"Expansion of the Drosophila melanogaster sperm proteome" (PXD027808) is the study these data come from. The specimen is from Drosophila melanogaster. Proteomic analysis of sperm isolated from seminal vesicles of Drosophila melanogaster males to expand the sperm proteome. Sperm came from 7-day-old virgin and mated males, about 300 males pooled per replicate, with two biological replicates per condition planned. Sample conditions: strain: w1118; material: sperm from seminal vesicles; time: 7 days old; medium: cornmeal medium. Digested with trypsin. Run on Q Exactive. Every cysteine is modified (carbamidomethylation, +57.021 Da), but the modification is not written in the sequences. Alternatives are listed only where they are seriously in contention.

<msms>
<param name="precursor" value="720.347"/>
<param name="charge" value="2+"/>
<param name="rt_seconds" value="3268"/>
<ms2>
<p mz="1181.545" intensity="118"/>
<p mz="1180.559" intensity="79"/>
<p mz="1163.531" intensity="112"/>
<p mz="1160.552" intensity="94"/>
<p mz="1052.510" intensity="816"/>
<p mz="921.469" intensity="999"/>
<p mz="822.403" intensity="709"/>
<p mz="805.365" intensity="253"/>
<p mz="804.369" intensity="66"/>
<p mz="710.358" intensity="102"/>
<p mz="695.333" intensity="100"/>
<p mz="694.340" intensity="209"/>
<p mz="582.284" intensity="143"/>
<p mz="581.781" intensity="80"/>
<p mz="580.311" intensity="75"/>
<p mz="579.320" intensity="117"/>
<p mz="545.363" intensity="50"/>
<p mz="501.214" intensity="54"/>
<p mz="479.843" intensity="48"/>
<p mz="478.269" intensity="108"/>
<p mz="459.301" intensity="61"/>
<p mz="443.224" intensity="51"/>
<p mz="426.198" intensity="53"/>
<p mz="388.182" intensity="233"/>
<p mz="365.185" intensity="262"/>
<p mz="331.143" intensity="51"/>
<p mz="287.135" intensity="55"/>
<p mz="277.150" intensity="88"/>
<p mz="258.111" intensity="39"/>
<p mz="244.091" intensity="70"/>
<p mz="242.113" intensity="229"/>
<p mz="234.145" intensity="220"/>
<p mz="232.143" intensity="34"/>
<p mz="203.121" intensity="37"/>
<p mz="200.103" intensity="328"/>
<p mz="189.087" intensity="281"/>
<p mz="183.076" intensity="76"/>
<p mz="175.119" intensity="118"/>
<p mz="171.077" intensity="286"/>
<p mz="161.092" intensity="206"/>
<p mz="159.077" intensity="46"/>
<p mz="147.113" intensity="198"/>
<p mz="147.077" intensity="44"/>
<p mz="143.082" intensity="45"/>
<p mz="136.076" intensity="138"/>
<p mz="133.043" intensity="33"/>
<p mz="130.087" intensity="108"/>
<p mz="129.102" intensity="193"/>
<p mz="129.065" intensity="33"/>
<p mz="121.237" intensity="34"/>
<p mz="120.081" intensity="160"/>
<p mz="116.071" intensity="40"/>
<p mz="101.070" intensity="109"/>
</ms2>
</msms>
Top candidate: TSAQMVQDTIMSK
Probability: 99%
Molecular formula: C58H102N16O22S2; Calculated monoisotopic mass: 1438.6796 Da; Intensity explained: 74%; Cleavages seen: 11 of 12; Protein match: Dynein, axonemal, heavy chain 3, isoform D (Dnah3, Q9VZ77); Residues: 2324-2336; Precursor neutral mass: 1438.679 Da; Order not fixed by the main ion series: T1-S2
Peak identities: immonium Q 101.070, y(1)-H2O+ 129.102, y(1)-NH3+ 130.087, y(1)+ 147.113, internal-SA 159.077, a(2)+ 161.092, b(2)-H2O+ 171.077, b(2)+ 189.087, internal-AQ 200.103, y(2)+ 234.145, b(3)-H2O+ 242.113, internal-QD 244.091, internal-SAQ 287.135, internal-AQM 331.143, y(3)+ 365.185, b(4)+ 388.182, y(4)+ 478.269, b(5)-H2O+ 501.214, y(5)+ 579.320, y(10)-H2O++ 581.781, y(6)+ 694.340, y(7)+ 822.403, y(8)+ 921.469, y(9)+ 1052.510, y(10)-NH3+ 1163.531, y(10)+ 1180.559